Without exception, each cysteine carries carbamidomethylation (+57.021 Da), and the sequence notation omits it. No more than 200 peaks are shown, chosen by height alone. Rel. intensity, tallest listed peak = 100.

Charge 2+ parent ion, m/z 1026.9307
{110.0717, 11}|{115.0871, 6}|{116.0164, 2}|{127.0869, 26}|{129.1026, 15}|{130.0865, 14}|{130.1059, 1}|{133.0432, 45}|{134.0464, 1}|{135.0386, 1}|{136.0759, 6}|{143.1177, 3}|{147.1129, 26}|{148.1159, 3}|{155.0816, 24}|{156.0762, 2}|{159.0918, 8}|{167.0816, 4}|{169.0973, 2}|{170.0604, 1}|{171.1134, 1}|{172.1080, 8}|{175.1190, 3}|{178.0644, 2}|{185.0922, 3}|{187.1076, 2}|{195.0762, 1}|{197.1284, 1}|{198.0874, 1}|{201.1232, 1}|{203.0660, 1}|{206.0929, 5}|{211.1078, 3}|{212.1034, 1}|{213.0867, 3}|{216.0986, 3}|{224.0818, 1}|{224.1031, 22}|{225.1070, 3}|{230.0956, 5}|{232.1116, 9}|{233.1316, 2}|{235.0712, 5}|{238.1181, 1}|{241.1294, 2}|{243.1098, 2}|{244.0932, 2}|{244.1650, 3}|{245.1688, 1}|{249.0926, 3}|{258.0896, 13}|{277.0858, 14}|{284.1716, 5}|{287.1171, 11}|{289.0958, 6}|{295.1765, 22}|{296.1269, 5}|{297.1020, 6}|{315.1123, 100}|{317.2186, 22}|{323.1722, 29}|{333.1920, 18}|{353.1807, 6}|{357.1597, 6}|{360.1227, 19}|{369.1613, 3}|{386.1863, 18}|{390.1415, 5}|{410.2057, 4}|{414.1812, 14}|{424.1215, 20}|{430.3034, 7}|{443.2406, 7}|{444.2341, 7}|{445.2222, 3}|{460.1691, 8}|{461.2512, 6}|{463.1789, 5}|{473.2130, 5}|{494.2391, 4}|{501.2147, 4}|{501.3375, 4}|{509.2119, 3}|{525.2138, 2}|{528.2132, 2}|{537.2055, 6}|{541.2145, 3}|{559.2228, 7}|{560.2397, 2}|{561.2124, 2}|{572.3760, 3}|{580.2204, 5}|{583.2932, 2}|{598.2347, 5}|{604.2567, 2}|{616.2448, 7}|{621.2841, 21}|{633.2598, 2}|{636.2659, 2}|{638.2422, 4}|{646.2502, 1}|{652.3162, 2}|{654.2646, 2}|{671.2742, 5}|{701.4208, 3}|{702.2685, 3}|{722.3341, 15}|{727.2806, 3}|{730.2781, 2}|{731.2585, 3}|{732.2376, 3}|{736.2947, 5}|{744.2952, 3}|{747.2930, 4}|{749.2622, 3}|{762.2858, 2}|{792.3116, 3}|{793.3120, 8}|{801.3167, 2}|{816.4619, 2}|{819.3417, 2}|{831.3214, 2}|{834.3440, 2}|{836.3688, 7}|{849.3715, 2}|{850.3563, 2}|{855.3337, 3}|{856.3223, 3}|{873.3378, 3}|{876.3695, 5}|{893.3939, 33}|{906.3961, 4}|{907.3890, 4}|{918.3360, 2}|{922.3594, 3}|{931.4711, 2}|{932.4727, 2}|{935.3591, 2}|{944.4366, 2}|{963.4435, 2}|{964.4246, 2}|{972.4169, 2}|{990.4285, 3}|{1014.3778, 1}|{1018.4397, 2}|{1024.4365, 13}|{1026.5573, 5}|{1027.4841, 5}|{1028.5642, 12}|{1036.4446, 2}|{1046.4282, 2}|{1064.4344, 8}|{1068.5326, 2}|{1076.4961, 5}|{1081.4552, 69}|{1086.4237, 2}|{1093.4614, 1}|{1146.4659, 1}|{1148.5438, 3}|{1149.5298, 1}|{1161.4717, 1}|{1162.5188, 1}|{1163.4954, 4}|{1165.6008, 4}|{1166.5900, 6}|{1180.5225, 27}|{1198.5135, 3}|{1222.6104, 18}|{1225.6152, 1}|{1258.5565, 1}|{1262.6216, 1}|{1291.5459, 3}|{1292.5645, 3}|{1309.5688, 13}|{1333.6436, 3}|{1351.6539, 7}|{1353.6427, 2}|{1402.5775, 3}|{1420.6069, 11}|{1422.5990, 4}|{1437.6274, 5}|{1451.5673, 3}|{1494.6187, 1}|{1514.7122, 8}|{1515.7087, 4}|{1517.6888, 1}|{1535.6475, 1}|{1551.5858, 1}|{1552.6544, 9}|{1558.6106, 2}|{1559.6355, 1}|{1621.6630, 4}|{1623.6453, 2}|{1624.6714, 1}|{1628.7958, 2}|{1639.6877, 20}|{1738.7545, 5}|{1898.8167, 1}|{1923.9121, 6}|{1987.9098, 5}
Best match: GPCVSDQEVGMGNTCQWK - 0.99
Error: -1.5 ppm; Intensity explained: 55%; Backbone bonds with an ion: 16 of 17; Precursor neutral mass: 2051.847 Da
Interpreted peaks: 147.1129 -> y1, 333.1920 -> y2, 461.2512 -> y3, 621.2841 -> y4, 722.3341 -> y5, 836.3688 -> y6, 893.3939 -> y7, 1024.4365 -> y8, 1081.4552 -> y9, 1180.5225 -> y10, 1309.5688 -> y11, 1437.6274 -> y12, 1552.6544 -> y13, 1639.6877 -> y14, 1738.7545 -> y15, 155.0816 -> b2, 315.1123 -> b3, 414.1812 -> b4, 501.2147 -> b5, 616.2448 -> b6, 744.2952 -> b7, 873.3378 -> b8, 972.4169 -> b9, 129.1026 -> y1-H2O, 130.0865 -> y1-NH3, 443.2406 -> y3-H2O, 604.2567 -> y4-NH3, 819.3417 -> y6-NH3, 876.3695 -> y7-NH3, 1064.4344 -> y9-NH3, 1162.5188 -> y10-H2O, 1163.4954 -> y10-NH3, 1291.5459 -> y11-H2O, 1420.6069 -> y12-NH3, 1621.6630 -> y14-H2O, 297.1020 -> b3-H2O, 598.2347 -> b6-H2O, 855.3337 -> b8-H2O, 856.3223 -> b8-NH3, 127.0869 -> a2, 287.1171 -> a3, 386.1863 -> a4, 169.0973 -> VS-H2O internal, 187.1076 -> VS internal, 198.0874 -> NT-H2O internal, 203.0660 -> SD internal, 216.0986 -> NT internal, 230.0956 -> PC-CO internal, 244.0932 -> DQ internal, 258.0896 -> PC internal, 289.0958 -> CQ internal, 357.1597 -> PCV internal, 390.1415 -> TCQ internal, 460.1691 -> SDQE internal, 559.2228 -> PCVSD internal, 133.0432 -> imm. C(cam), 159.0918 -> imm. W, 130.1059 -> y1-H2O 13C, 134.0464 -> imm. C(cam) 13C, 148.1159 -> y1 13C

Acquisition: The study covers Spodoptera frugiperda and Trichoplusia ni. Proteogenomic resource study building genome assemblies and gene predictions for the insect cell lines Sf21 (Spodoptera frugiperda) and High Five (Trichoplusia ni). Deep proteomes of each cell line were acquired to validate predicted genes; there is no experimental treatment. Recorded for this sample: strain: Sf21; material: cells; extract: tryptic peptides, high pH reversed-phase prefractionated; method: MaxQuant Andromeda peak list, HCD FTMS. Enzymatic digestion was performed using trypsin. Fragment peaks have been charge-reduced to 1+ wherever their charge could be determined.